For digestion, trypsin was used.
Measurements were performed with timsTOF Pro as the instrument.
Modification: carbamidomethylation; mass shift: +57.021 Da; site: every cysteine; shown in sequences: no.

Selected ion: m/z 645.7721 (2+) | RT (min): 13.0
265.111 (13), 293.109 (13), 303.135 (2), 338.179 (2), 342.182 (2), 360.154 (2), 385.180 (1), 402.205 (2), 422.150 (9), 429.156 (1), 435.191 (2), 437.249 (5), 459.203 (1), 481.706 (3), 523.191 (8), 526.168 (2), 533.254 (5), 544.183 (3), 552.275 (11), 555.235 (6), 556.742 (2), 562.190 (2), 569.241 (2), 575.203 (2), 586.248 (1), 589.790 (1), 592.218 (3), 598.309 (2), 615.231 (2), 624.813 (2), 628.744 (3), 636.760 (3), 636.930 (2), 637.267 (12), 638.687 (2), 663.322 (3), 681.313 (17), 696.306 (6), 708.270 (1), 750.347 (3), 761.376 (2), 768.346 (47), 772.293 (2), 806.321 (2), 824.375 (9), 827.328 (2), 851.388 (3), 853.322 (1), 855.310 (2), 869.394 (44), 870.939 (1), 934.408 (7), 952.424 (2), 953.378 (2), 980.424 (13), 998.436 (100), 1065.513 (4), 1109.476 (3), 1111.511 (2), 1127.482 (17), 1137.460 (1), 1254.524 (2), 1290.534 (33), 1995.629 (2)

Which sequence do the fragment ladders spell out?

Since the precursor at m/z 645.7721 has charge 2+, its neutral mass is 1289.530 Da.

y ladder (C-terminus first), start = water + proton (19.018):
y2 338.179: +319.161 = a gap that may be R + Y (this step gives no order)
y3 437.249: +99.070 = V
y4 552.275: +115.026 = D
y5 681.313: +129.038 = E
y6 768.346: +87.033 = S
y7 869.394: +101.048 = T
y8 998.436: +129.042 = E
y9 1127.482: +129.046 = E
Final y -> MH+: 163.05 = Y

Reading the b ions from the N-terminus, with a proton (1.007) as the start:
b2 293.109: +292.102 = a gap that may be E + Y (this step gives no order)
b3 422.150: +129.041 = E
b4 523.191: +101.041 = T
b? 953.378: +430.187 = residues left unassigned
(MH+ - H2O) less the final b ion: 319.15 = a gap that may be R + Y (this step gives no order)

That gives YEETSEDV{319.161}; these steps do not settle the rest.

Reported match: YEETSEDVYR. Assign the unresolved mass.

319.161 Da is YR, whose residues add up to 319.164.
The whole peptide comes to 1289.541 Da, against 1289.530 measured.

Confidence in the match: 99%
Assigned peaks:
998.436,y8
768.346,y6
869.394,y7
1290.534,p
1127.482,y9
681.313,y5
980.424,y8-18
293.109,b2
637.267,p-17^2+
552.275,y4
422.150,b3
523.191,b4
555.235,y9-18^2+
437.249,y3
1109.476,y9-18
851.388,y7-18
750.347,y6-18
592.218,b5-18
636.760,p-18^2+
338.179,y2
953.378,b8